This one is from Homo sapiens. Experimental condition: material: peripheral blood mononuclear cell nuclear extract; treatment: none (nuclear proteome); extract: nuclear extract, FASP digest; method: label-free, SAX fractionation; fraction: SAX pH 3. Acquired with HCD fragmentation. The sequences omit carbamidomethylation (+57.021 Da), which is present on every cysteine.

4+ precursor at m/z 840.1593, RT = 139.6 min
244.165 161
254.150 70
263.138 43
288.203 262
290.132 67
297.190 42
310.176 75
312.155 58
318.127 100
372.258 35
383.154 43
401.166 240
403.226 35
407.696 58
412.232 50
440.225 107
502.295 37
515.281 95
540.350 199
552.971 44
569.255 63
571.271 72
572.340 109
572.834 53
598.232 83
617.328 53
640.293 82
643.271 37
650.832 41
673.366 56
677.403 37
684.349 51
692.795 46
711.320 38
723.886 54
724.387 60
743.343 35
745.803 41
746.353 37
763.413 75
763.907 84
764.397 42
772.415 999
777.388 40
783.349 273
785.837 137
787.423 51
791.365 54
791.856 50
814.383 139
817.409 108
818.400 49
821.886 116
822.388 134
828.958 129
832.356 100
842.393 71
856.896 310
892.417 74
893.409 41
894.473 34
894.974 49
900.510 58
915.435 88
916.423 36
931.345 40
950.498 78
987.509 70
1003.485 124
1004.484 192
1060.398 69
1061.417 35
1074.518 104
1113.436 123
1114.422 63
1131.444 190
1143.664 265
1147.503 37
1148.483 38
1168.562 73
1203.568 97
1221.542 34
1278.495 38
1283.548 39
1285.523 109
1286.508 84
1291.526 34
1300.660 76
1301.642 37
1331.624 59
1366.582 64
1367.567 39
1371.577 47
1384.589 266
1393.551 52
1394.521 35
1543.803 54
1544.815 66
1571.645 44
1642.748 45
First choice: TVGEQEN(deam)GDEAPGVWMIPTSDPAANLHPAKPK
Confidence: 80%
Lower-ranked matches: TVGEQ(deam)ENGDEAPGVWMIPTSDPAANLHPAKPK, 10%
The fragments leave the site open.
From protein: DNA-dependent protein kinase catalytic subunit (PRKDC, P78527)
Location: 587-618
Annotated peaks (first sequence): 244.17 y2 | 372.26 y3 | 540.35 y5 | 677.40 y6 | 1143.66 y11 | 572.34 y11^2 | 673.37 y13^2 | 723.89 y14^2 | 1543.80 y15 | 772.42 y15^2 | 515.28 y15^3 | 828.96 y16^2 | 552.97 y16^3 | 894.47 y17^2 | 987.51 y18^2 | 1060.40 b10 | 1131.44 b11 | 1285.52 b13 | 1384.59 b14 | 763.41 y15-H2O^2 | 763.91 y15-NH3^2 | 1113.44 b11-H2O | 1114.42 b11-NH3 | 1366.58 b14-H2O | 1367.57 b14-NH3 | 254.15 int. PGV | 297.19 int. PAK | 401.17 int. PTSD | 569.26 int. PTSDPA | 571.27 int. PGVWM | 684.35 int. PGVWMI | 724.39 y14^2+i | 894.97 y17^2+i | 1544.82 y15+i